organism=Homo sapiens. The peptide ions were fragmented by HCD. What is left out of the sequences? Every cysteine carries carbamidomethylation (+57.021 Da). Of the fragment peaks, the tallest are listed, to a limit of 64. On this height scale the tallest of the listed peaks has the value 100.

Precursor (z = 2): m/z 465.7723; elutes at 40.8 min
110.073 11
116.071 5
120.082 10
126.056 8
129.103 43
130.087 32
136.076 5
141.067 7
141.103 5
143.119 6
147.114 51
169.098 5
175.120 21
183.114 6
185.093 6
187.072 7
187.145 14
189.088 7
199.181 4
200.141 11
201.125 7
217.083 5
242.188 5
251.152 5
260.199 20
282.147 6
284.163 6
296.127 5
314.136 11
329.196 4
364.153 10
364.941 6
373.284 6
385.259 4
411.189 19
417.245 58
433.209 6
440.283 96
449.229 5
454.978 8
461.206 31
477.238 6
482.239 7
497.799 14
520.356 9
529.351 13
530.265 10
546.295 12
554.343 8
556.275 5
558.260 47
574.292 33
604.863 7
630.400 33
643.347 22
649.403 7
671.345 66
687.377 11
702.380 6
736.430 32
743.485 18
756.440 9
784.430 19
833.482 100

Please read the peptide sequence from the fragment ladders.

Taking the precursor at m/z 465.7723 with its charge of 2+, we get a neutral mass of 929.530 Da.

We read the y series from the C-terminus, starting from water plus a proton (19.018):
y1 147.114: +128.096 = K
y2 260.199: +113.085 = L/I
y3 373.284: +113.085 = L/I
y4 520.356: +147.072 = F
y5 649.403: +129.047 = E
y6 736.430: +87.027 = S
y7 833.482: +97.052 = P
What is left from the last y ion to MH+: 97.06 = P

b series | from N-terminus | start H+ (1.007):
b? 282.147: +281.140 = an open gap
b? 411.189: +129.042 = E
b? 558.260: +147.071 = F
b? 671.345: +113.085 = L/I
b? 784.430: +113.085 = L/I
Whole peptide (MH+, less water) minus the last b ion: 128.10 = K

The sequence assigned to this spectrum is PPSEFIIK, and its computed mass is 929.522 Da. Caveat: nothing in these steps tells L from I.

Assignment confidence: 0.99
Peak annotations:
147.114 y1 +K
260.199 y2 +I
373.284 y3 +I
520.356 y4 +F
649.403 y5 +E
736.430 y6 +S
833.482 y7 +P
417.245 y7++
282.147 b3 +PPS
411.189 b4 +E
558.260 b5 +F
671.345 b6 +I
784.430 b7 +I
129.103 y1-H2O
130.087 y1-NH3
242.188 y2-H2O
530.265 a5
643.347 a6
756.440 a7
185.093 internal PS
189.088 internal SE-CO
217.083 internal SE
296.127 internal PSE-H2O
314.136 internal PSE
364.153 internal SEF
461.206 internal PSEF
477.238 internal SEFI
574.292 internal PSEFI
687.377 internal PSEFII
120.082 Imm-F